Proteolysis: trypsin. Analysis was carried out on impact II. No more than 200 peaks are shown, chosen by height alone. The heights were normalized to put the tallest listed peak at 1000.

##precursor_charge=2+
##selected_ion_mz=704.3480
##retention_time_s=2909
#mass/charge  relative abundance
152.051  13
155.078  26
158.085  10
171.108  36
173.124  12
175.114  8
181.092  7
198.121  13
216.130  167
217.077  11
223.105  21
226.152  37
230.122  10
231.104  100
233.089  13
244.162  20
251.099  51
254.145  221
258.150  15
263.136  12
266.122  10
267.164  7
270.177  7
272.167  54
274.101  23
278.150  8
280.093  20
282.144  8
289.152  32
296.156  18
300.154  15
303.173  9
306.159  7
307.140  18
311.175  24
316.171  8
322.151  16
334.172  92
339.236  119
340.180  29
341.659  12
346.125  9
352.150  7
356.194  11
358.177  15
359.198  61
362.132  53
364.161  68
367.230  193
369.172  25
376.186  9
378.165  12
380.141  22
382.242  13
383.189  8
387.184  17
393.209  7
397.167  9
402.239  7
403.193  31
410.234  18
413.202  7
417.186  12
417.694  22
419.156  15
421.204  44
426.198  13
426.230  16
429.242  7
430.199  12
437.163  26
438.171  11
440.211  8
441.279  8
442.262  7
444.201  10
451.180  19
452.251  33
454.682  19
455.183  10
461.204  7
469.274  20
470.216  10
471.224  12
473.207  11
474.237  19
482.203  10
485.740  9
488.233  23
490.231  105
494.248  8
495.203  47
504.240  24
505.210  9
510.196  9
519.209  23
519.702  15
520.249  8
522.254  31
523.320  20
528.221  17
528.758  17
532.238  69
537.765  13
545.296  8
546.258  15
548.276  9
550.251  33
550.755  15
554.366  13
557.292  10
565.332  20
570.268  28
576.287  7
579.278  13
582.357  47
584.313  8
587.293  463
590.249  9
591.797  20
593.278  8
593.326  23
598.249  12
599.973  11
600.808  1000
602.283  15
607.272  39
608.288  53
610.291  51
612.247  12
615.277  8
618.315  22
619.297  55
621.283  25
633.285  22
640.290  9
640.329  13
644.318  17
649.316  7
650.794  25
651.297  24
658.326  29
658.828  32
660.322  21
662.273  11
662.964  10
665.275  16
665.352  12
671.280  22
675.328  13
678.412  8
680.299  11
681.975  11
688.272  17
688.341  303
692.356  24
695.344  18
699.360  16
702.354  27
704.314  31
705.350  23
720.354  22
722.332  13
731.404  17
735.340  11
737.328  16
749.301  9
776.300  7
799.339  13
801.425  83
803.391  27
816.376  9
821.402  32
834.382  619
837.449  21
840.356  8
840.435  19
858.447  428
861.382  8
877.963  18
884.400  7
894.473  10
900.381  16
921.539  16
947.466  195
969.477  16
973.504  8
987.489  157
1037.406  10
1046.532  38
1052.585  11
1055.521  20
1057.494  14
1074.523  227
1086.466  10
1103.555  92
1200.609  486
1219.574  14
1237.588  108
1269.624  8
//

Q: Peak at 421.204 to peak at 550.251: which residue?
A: Peak-to-peak difference 129.047; matches glutamate (E), residue mass 129.043.

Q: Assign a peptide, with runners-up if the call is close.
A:
1) AVYSEGLTPMSPR (99%)

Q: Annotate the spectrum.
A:
  272.167 y2 +PR
  359.198 y3 +S
  587.293 y5 +PM
  688.341 y6 +T
  801.425 y7 +L
  858.447 y8 +G
  987.489 y9 +E
  494.248 y9^2+
  1074.523 y10 +S
  537.765 y10^2+
  1237.588 y11 +Y
  619.297 y11^2+
  334.172 b3 +AVY
  421.204 b4 +S
  550.251 b5 +E
  607.272 b6 +G
  720.354 b7 +L
  821.402 b8 +T
  473.207 y4-17
  570.268 y5-17
  840.435 y8-18
  969.477 y9-18
  485.740 y9-17^2+
  1057.494 y10-17
  528.758 y10-18^2+
  1219.574 y11-18
  610.291 y11-18^2+
  660.322 y12-17^2+
  403.193 b4-18
  532.238 b5-18
  702.354 b7-18
  803.391 b8-18
  393.209 a4
  522.254 a5
  579.278 a6
  692.356 a7
  695.344 parent-18^2+
  274.101 int SEG
  282.144 int EGL-18
  300.154 int EGL
  362.132 int YSE-18
  380.141 int YSE
  387.184 int SEGL
  437.163 int YSEG
  438.171 int YSEG 13C

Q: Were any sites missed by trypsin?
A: Zero.